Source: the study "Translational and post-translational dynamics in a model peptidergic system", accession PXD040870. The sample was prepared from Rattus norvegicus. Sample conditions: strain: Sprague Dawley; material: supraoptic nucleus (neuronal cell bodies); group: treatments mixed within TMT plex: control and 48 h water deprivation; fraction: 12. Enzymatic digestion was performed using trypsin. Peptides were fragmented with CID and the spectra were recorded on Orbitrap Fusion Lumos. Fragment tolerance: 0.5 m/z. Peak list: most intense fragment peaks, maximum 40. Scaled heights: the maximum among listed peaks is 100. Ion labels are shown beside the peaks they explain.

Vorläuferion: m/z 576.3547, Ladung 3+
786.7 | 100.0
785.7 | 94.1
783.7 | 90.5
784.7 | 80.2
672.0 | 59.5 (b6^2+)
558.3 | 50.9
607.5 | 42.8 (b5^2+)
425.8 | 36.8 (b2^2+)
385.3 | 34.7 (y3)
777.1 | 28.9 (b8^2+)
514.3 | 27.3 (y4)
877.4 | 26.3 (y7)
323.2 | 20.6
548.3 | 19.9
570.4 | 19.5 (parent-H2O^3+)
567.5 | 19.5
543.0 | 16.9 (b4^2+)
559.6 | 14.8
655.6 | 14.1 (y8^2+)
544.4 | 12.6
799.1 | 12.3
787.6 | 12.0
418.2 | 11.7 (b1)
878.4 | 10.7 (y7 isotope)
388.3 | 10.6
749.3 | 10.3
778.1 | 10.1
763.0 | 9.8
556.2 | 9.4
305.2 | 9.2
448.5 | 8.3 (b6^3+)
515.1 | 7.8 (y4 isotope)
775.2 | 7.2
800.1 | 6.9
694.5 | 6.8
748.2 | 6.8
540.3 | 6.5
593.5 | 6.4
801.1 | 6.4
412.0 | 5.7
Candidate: (tmtpro)-LK(tmtpro)PHEEPLR
Probability correct: 99%
Calculated monoisotopic mass: 1726.0387 Da
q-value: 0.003
Protein: Tyrosine-protein phosphatase non-receptor type 9 (Ptpn9, Q641Z2)
Location: 80-88
Species: Rattus norvegicus
Order not shown by the fragments: P3-H4, P7-L8